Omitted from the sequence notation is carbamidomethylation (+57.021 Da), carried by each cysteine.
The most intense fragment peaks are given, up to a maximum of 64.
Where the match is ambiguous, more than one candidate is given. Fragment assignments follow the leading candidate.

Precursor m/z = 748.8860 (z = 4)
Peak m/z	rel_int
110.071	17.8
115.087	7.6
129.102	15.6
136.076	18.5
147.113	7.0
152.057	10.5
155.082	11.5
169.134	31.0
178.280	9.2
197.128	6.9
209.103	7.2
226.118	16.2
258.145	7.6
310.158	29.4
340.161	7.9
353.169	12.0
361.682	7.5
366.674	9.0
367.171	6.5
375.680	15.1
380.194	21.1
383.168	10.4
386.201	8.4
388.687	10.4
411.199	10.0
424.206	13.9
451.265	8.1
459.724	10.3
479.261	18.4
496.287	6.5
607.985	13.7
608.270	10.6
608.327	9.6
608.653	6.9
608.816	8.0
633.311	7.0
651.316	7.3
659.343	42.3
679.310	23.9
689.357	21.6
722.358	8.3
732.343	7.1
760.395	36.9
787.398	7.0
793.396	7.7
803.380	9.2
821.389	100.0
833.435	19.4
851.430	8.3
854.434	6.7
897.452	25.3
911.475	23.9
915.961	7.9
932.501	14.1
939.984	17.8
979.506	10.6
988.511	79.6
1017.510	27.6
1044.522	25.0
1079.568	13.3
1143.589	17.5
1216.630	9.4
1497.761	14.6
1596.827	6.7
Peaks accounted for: 821.389 = b9+, 988.511 = y16++, 659.343 = y16+++, 760.395 = y7+, 169.134 = int PV-CO, 1017.510 = b11+, 897.452 = y8+, 1044.522 = y9+, 679.310 = b7+, 911.475 = y14++, 689.357 = y6+, 380.194 = int PGPQ, 833.435 = int PGPQVK[+226.0776], 479.261 = int PGPQV, 110.071 = imm H, 939.984 = y15++, 1143.589 = y10+, 226.118 = int PQ, 129.102 = y1-H2O+, 375.680 = b8++, 1497.761 = y11+, 607.985 = y14+++, 155.082 = int GP, 979.506 = y16-H2O++, 383.168 = b4+, 459.724 = b10++, 411.199 = b9++, 803.380 = b9-H2O+, 366.674 = b8-H2O++, 386.201 = y3-NH3+, 340.161 = b7++, 793.396 = a9+, 258.145 = y2-NH3+, 651.316 = a7+, 209.103 = int HA, 732.343 = b8-H2O+, 147.113 = y1+, 197.128 = int PV, 854.434 = y13-NH3++, 1596.827 = y12+, 367.171 = int HAGT
Candidate: TSHGPQAAAPVPGPQVK[+226.0776]VFHAGTQQQK
How sure: 90%
Modifications: biotinylation on K17
Elemental formula: C132H206N40O38S
Calculated mass: 2991.5137 Da
Precursor error: +0.4 ppm
Share of listed intensity explained: 76%
Bonds covered: 16 of 26
Protein: Ubinuclein-1 (Ubn1, Q4G0F8)
Neutral mass: 2991.515 Da

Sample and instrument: Derived from Mus musculus. Digestion of the proteins employed trypsin. The instrument was LTQ Orbitrap, and the fragmentation method was HCD.